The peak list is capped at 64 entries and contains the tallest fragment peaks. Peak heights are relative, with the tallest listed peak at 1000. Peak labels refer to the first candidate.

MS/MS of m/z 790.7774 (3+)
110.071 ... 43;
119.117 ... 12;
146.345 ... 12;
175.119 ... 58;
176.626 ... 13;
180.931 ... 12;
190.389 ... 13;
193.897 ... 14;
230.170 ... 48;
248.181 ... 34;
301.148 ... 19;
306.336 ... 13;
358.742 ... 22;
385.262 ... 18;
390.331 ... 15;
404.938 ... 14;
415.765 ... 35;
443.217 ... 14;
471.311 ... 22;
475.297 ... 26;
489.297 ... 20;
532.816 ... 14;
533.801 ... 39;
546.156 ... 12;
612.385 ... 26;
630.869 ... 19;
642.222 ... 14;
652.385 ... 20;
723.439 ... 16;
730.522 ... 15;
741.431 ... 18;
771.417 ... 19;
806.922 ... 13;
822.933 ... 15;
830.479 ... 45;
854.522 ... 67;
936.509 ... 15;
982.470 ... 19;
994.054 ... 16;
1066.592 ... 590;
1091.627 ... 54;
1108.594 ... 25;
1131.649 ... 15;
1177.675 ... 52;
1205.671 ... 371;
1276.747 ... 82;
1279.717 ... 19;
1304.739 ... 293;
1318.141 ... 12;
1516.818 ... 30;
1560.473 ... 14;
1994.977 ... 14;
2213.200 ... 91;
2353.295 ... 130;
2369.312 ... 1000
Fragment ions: 175.119 = y1 +R, 385.262 = y3 +PI, 612.385 = y5 +LN, 741.431 = y6 +E, 854.522 = y7 +L, 1066.592 = y9 +PD, 533.801 = y9²⁺, 1279.717 = y11 +NV, 358.742 = b2²⁺ +(+229.16)-K(+229.16)E, 415.765 = b3²⁺ +N, 489.297 = b4²⁺ +F, 1091.627 = b5 +N, 1205.671 = b6 +N, 1304.739 = b7 +V, 1516.818 = b9 +PD, 936.509 = b12²⁺ +LEL, 1177.675 = a6, 1276.747 = a7, 230.170 = intact tag
Rank 1: (+229.16)-K(+229.16)ENFNNVPDLELNPIR
Confidence: almost certain, 99%
Alternatives: none in contention
Molecular formula: C100[13C]8H174N26[15N]2O31; Calculated monoisotopic mass: 2369.3109 Da; Error: -0.2 ppm; Matched intensity: 51%; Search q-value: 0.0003; Protein's organism: Mus musculus; Observed mass: 2369.310 Da

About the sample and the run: This one is from Mus musculus. Experimental condition: material: brain myelin; mixed conditions: wild type and FA2H knockout at 6, 13 and 17 months. Peptides were generated by digestion with trypsin. Which instrument? LTQ Orbitrap Velos. The software merged each recognised isotope cluster into one peak at charge 1.